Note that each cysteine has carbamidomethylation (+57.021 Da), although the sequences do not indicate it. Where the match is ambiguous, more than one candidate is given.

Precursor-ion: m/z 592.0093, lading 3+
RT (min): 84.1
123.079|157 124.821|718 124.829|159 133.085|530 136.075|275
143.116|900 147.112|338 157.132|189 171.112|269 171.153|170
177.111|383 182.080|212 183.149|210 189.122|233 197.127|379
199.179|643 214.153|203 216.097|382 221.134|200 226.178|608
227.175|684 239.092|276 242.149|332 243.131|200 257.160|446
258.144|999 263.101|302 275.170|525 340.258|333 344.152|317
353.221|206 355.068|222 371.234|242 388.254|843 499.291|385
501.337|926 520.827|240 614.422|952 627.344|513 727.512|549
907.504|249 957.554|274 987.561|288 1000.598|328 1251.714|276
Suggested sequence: GLSQQLFDSALLLLQK, probability 0.99
Mods: none
Chemical formula: C81H136N20O24
Calculated monoisotopic mass: 1773.0036 Da
Matched intensity: 58%
Bond coverage: 10 of 15
Protein: BPI fold-containing family B member 2 (BPIFB2, Q8N4F0)
Protein's organism: Homo sapiens
Observed mass: 1773.006 Da
Order not shown by the fragments: G1-L2, Q4-L6, D8-A10
Fragment ions:
147.112  y1
275.170  y2
388.254  y3
501.337  y4
614.422  y5
727.512  y6
1000.598  y9
171.112  b2
258.144  b3
627.344  b6
257.160  y2-H2O
143.116  a2
199.179  int. LL-CO
214.153  int. QL-CO
216.097  int. SQ
227.175  int. LL
242.149  int. QL
263.101  int. FD
340.258  int. LLL

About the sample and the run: Material from Homo sapiens was analysed. Digestion was done with trypsin. Data were collected with HCD fragmentation on Q Exactive.